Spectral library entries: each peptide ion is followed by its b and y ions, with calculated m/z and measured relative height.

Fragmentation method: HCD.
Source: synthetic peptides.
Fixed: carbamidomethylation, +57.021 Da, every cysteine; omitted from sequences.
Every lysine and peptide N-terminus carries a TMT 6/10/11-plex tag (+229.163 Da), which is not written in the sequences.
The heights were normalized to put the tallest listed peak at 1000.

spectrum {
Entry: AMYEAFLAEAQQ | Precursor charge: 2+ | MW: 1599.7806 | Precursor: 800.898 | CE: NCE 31
mz	INTENSITY	assignment
147.0764	310	y1
275.1350	160	y2
301.2073	50	b1
346.1721	80	y3
432.2478	80	b2
475.2147	10	y4
546.2518	20	y5
595.3112	80	b3
724.3537	210	b4
795.3909	730	b5
942.4592	1000	b6
1055.5433	460	b7
1126.5804	310	b8
1255.6230	320	b9
1326.6602	130	b10
1454.7188	30	b11
}

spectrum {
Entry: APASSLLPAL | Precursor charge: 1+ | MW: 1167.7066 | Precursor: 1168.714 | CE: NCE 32
mz	INTENSITY	assignment
300.1918	80	y3
301.2073	300	b1
398.2601	30	b2
413.2758	30	y4
469.2972	90	b3
556.3292	120	b4
643.3613	390	b5
756.4453	930	b6
868.5139	40	y9
869.5294	1000	b7
966.5822	20	b8
1037.6193	50	b9
}

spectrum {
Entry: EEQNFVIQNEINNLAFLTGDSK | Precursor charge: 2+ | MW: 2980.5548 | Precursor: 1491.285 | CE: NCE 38
mz	INTENSITY	assignment
359.2128	180	b1
376.2757	190	y1
463.3078	1000	y2
488.2554	280	b2
578.3347	100	y3
616.3140	230	b3
635.3562	300	y4
730.3569	480	b4
736.4039	360	y5
877.4253	760	b5
976.4937	720	b6
996.5563	280	y7
1067.5934	230	y8
1089.5778	300	b7
1180.6775	80	y9
1217.6364	120	b8
1294.7205	50	y10
1331.6793	40	b9
1408.7633	70	y11
1460.7219	60	b10
1521.8474	30	y12
1573.8059	20	b11
1764.9330	20	y14
}

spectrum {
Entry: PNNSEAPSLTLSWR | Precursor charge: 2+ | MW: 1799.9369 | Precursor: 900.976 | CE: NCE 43
mz	INTENSITY	assignment
175.1190	1000	y1
361.1983	220	y2
441.2659	360	b2
448.2303	190	y3
555.3088	420	b3
561.3143	130	y4
642.3409	300	b4
662.3621	110	y5
771.3834	890	b5
775.4461	60	y6
842.4205	770	b6
862.4781	50	y7
939.4733	40	b7
959.5309	170	y8
1026.5054	180	b8
1030.5680	240	y9
1159.6106	50	y10
1246.6426	40	y11
1626.8325	30	b13
}

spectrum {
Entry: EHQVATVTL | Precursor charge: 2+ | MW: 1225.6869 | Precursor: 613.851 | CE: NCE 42
mz	INTENSITY	assignment
132.1019	85	y1
233.1496	255	y2
359.2128	213	b1
362.2030	702	b4++
397.7216	277	b5++
496.2717	1000	b2
624.3303	660	b3
723.3987	213	b4
794.4358	149	b5
895.4835	43	b6
}

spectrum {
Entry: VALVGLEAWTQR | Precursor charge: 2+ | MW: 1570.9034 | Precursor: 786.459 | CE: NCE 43
mz	INTENSITY	assignment
175.1190	650	y1
303.1775	120	y2
329.2386	780	b1
400.2757	1000	b2
404.2252	90	y3
513.3598	660	b3
590.3045	70	y4
612.4282	290	b4
661.3416	430	y5
669.4497	600	b5
782.5338	250	b6
790.3842	40	y6
911.5764	330	b7
960.4897	230	y8
982.6135	160	b8
1059.5582	180	y9
1172.6422	130	y10
1243.6793	270	y11
}

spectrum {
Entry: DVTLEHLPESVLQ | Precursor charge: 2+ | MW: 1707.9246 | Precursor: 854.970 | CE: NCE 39
mz	INTENSITY	assignment
147.0764	90	y1
260.1605	80	y2
345.1971	110	b1
444.2656	120	b2
462.7531	740	b6++
519.2951	160	b7++
545.3132	210	b3
567.8215	20	b8++
632.3428	40	b9++
633.3405	10	y11++
658.3973	250	b4
672.3563	30	y6
675.8588	20	b10++
787.4399	1000	b5
924.4988	350	b6
1037.5829	110	b7
}

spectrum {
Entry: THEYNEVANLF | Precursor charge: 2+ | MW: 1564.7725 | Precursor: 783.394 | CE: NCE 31
mz	INTENSITY	assignment
166.0863	20	y1
279.1703	40	y2
331.2179	10	b1
437.7165	180	b5++
468.2768	60	b2
502.2378	1000	b6++
551.7720	350	b7++
587.2905	220	b8++
597.3194	120	b3
644.3120	100	b9++
692.3614	10	y6
700.8540	80	b10++
760.3827	120	b4
874.4257	90	b5
1003.4683	250	b6
1102.5366	130	b7
1173.5737	90	b8
1287.6167	80	b9
}

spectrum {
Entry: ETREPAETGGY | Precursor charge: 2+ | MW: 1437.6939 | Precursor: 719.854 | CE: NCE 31
mz	INTENSITY	assignment
182.0812	418	y1
239.1026	398	y2
296.1241	184	y3
359.2128	521	b1
397.1718	265	y4
421.7321	92	b5++
457.2507	214	b6++
460.2605	71	b2
521.7720	1000	b7++
526.2144	51	y5
572.2958	428	b8++
597.2515	41	y6
600.8065	521	b9++
616.3616	163	b3
629.3173	939	b10++
694.3043	500	y7
745.4042	439	b4
823.3469	61	y8
913.4941	112	b6
979.4479	92	y9
1042.5366	377	b7
1080.4956	673	y10
1143.5844	112	b8
1200.6058	122	b9
1257.6273	122	b10
}

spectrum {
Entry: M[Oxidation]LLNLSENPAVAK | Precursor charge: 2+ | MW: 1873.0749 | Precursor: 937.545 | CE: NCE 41
mz	INTENSITY	assignment
376.2757	850	y1
377.2056	420	b1
447.3128	1000	y2
490.2897	190	b2
546.3813	410	y3
603.3737	100	b3
617.4184	90	y4
714.4711	910	y5
717.4167	150	b4
828.5141	190	y6
830.5007	50	b5
917.5328	20	b6
957.5566	70	y7
1044.5887	120	y8
1046.5753	20	b7
1157.6727	40	y9
1160.6183	40	b8
1271.7157	40	y10
1384.7998	20	y11
}

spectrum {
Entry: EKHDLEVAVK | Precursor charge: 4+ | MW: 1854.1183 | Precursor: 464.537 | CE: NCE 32
mz	INTENSITY	assignment
238.1757	30	y2++
285.1814	60	b3+++
323.5237	370	b4+++
358.7390	40	b2++
361.2184	190	b5+++
376.2757	610	y1
404.2326	470	b6+++
427.2684	130	b3++
437.2554	120	b7+++
460.9344	20	b8+++
475.3441	510	y2
484.7819	680	b4++
541.3240	210	b5++
546.3813	490	y3
605.8452	1000	b6++
645.4497	130	y4
655.3795	210	b7++
690.8980	130	b8++
774.4922	30	y5
}

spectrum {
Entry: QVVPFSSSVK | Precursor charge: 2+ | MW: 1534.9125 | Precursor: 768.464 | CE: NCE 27
mz	INTENSITY	assignment
358.2288	270	b1
376.2757	190	y1
457.2972	420	b2
475.3441	30	y2
490.7843	20	y7++
540.3185	10	y8++
556.3656	1000	b3
562.3762	30	y3
649.4082	40	y4
736.4402	50	y5
800.4868	30	b5
883.5087	20	y6
887.5188	20	b6
980.5614	660	y7
1061.5829	20	b8
1079.6299	110	y8
1160.6512	30	b9
1178.6982	80	y9
}

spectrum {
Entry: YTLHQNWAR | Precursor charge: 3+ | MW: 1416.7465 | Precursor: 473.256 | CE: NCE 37
mz	INTENSITY	assignment
175.1190	560	y1
246.1561	100	y2
372.7157	50	b4++
393.2336	290	b1
406.2015	100	y6++
432.2354	170	y3
436.7450	80	b5++
493.7665	50	b6++
494.2812	1000	b2
546.2783	300	y4
607.3653	670	b3
622.3247	40	b8++
674.3369	440	y5
744.4242	90	b4
811.3958	100	y6
}

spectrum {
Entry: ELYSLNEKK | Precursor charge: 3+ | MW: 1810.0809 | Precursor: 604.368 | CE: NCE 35
mz	INTENSITY	assignment
359.2128	1000	b1
367.2704	400	y2++
376.2757	520	y1
431.7917	150	y3++
472.2969	540	b2
488.8132	210	y4++
545.3552	160	y5++
588.8713	400	y6++
635.3602	350	b3
670.4030	430	y7++
718.4135	150	b8++
722.3922	290	b4
726.9449	540	y8++
733.5336	110	y2
835.4763	110	b5
862.5762	40	y3
949.5192	100	b6
976.6191	100	y4
1078.5618	90	b7
1089.7032	30	y5
1176.7352	60	y6
}